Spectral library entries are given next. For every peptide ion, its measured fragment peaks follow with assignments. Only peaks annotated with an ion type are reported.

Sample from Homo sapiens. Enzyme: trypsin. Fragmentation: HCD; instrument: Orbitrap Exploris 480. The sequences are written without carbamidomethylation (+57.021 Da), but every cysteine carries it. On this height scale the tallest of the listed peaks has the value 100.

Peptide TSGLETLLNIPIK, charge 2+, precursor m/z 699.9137
147.114	32	y1
161.093	25	a2
171.078	20	b2-H2O
189.087	24	b2
228.098	60	b3-H2O
246.108	35	b3
357.250	100	y3
584.374	18	y5
697.459	36	y6
810.546	24	y7
911.590	52	y8
1022.634	15	y9-H2O
1040.631	66	y9
1210.732	16	y11
Confidence: very high